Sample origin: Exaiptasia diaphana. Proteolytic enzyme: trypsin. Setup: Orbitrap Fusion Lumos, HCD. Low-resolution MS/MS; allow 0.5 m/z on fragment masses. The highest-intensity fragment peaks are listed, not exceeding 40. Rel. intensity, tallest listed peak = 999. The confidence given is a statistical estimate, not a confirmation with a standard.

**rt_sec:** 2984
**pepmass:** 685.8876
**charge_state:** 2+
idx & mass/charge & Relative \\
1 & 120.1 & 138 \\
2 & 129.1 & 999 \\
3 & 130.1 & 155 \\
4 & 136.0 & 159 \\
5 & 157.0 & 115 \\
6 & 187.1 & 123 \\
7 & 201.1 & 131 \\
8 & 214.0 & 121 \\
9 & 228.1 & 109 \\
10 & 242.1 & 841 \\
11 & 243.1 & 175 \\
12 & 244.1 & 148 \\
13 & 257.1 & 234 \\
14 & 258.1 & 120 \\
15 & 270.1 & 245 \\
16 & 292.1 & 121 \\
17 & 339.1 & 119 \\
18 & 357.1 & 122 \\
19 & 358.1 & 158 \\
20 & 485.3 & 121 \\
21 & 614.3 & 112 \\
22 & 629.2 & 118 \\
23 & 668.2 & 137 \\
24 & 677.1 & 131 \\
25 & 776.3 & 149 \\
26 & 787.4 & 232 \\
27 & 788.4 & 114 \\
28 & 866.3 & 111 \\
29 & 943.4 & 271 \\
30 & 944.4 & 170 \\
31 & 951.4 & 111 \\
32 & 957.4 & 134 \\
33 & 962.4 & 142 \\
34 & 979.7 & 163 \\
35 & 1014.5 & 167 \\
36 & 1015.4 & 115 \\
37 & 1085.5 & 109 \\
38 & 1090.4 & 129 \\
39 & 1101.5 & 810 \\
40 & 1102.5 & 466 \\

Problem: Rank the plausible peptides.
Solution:
- (cam)-VISAGVSAASLNPK: probable, 85%
- none of these: unlikely, 15%

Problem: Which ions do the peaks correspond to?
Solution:
129.1,a1+
242.1,a2+
1101.5,y12+
1102.5,y12+ M+1
943.4,y10+
270.1,b2+
787.4,y8+
944.4,y10+ M+1
1014.5,y11+
358.1,y3+
244.1,y2+
677.1,p-H2O++
357.1,b3+
485.3,b5+
339.1,b3-H2O+
629.2,y6+
157.0,b1+
1015.4,y11+ M+1
788.4,y8+ M+1